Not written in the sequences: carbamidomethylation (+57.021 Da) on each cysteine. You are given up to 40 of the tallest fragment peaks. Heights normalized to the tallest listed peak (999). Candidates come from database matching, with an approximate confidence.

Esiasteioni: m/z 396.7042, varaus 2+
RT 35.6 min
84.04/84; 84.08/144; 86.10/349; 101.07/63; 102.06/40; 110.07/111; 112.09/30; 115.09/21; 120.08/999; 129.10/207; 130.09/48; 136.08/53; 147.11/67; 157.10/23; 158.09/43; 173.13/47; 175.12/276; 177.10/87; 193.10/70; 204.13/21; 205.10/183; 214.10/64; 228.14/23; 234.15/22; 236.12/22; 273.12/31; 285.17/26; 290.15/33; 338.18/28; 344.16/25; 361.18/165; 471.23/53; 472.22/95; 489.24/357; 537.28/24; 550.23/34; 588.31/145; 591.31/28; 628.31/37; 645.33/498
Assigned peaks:
Q-17 immonium: 84.04
Q immonium: 101.07
R-17 immonium: 112.09
F immonium: 120.08
internal-GV-28: 129.10
internal-GV: 157.10
y1-17: 158.09
y1: 175.12
a2: 177.10
b2: 205.10
internal-VQ: 228.14
y4-18^2: 236.12
y2-17: 273.12
y2: 290.15
y3-17: 344.16
y3: 361.18
y4-18: 471.23
y4-17: 472.22
y4: 489.24
y5: 588.31
y6-17: 628.31
y6: 645.33
Potential peptides:
1) FGVQADR 0.99
Mods: none
Molecular formula: C34H53N11O11
Calculated monoisotopic mass: 791.3926 Da
Error: +1.6 ppm
Intensity explained: 74%
From protein: SH3 domain-containing protein (A0A8R2QV61)
Protein's organism: Bombyx mori
Measured neutral mass: 791.394 Da

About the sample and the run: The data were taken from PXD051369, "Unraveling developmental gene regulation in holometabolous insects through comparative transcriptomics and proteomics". The sample is from Bombyx mori. Recorded for this sample: material: whole animal; time: pupa, day 3 post-pupation; stage: pupa. Protease used: trypsin. MS instrument: Orbitrap Exploris 480 | fragmentation: HCD.